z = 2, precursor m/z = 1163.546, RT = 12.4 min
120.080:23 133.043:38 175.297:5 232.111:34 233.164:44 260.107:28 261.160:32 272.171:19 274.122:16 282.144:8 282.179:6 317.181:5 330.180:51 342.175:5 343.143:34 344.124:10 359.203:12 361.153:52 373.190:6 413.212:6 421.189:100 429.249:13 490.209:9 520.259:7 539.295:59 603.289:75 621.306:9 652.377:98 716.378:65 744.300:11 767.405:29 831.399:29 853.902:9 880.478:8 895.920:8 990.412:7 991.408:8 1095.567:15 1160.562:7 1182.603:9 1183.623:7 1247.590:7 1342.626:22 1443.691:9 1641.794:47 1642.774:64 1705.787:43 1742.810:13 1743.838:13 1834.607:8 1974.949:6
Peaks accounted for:
120.080: imm F
133.043: imm C(cam)
233.164: a2
261.160: b2
272.171: y2
342.175: y3-NH3
343.143: internal-C[Carbamidomethyl]VT-H2O
359.203: y3
361.153: internal-C[Carbamidomethyl]VT
373.190: internal-IC[Carbamidomethyl]V
421.189: b3
520.259: b4
539.295: y5-CH4SO
603.289: y5
621.306: b5
652.377: y6-CH4SO
716.378: y6
767.405: y7-CH4SO
831.399: y7
1182.603: y11-CH4SO
1443.691: y13-CH4SO
1641.794: y15-CH4SO
1705.787: y15
Peptide: FIC[Carbamidomethyl]VTPTTC[Carbamidomethyl]SNTIDLPM[Oxidation]SPR, 90%
Modified residues: carbamidomethylation on C3, carbamidomethylation on C9 and oxidation on M17; Matched intensity: 68%; Backbone bonds with an ion: 9 of 19

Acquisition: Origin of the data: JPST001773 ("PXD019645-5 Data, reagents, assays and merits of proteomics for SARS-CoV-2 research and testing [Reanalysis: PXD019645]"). The digest was prepared with trypsin. Instrument = Orbitrap Fusion Lumos.